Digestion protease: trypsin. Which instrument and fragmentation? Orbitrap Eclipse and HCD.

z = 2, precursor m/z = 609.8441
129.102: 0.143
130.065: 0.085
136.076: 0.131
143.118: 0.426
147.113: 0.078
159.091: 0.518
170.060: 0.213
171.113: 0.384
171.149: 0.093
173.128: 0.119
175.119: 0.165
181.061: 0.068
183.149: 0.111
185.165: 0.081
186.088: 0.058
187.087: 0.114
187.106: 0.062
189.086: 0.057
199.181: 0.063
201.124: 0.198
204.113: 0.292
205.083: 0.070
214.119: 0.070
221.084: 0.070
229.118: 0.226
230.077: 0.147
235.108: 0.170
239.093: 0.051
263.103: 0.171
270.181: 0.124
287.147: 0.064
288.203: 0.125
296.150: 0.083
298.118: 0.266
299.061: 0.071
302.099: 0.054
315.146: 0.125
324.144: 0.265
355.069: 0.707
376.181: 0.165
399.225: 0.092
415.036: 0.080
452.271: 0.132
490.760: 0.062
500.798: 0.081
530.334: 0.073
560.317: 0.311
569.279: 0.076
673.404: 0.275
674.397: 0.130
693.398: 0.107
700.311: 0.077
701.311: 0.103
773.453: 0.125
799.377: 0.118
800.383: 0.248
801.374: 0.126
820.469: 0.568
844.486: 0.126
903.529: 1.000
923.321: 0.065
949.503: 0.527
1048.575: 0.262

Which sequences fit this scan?
* AVVEFLSNLAR [very high, 99%]

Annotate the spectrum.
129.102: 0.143 unassigned
130.065: 0.085 unassigned
136.076: 0.131 unassigned
143.118: 0.426 a2
147.113: 0.078 unassigned
159.091: 0.518 unassigned
170.060: 0.213 unassigned
171.113: 0.384 b2
171.149: 0.093 unassigned
173.128: 0.119 unassigned
175.119: 0.165 y1
181.061: 0.068 unassigned
183.149: 0.111 unassigned
185.165: 0.081 unassigned
186.088: 0.058 unassigned
187.087: 0.114 unassigned
187.106: 0.062 unassigned
189.086: 0.057 unassigned
199.181: 0.063 unassigned
201.124: 0.198 unassigned
204.113: 0.292 unassigned
205.083: 0.070 unassigned
214.119: 0.070 unassigned
221.084: 0.070 unassigned
229.118: 0.226 unassigned
230.077: 0.147 unassigned
235.108: 0.170 unassigned
239.093: 0.051 unassigned
263.103: 0.171 unassigned
270.181: 0.124 b3
287.147: 0.064 unassigned
288.203: 0.125 unassigned
296.150: 0.083 unassigned
298.118: 0.266 unassigned
299.061: 0.071 unassigned
302.099: 0.054 unassigned
315.146: 0.125 unassigned
324.144: 0.265 unassigned
355.069: 0.707 unassigned
376.181: 0.165 unassigned
399.225: 0.092 b4
415.036: 0.080 unassigned
452.271: 0.132 unassigned
490.760: 0.062 unassigned
500.798: 0.081 unassigned
530.334: 0.073 unassigned
560.317: 0.311 y5
569.279: 0.076 unassigned
673.404: 0.275 y6
674.397: 0.130 unassigned
693.398: 0.107 unassigned
700.311: 0.077 unassigned
701.311: 0.103 unassigned
773.453: 0.125 unassigned
799.377: 0.118 unassigned
800.383: 0.248 unassigned
801.374: 0.126 unassigned
820.469: 0.568 y7
844.486: 0.126 unassigned
903.529: 1.000 unassigned
923.321: 0.065 unassigned
949.503: 0.527 y8
1048.575: 0.262 y9

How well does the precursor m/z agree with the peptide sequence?
Using the theoretical m/z of 609.8457, one obtains an error of -2.6 ppm.

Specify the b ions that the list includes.
b2, b3 and b4.

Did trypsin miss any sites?
It has none.

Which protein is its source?
Chromatin assembly factor 1 subunit B (Chaf1b, A0A9J7G1Q4), residues 54 to 64 (other genes whose proteins hold it: 1).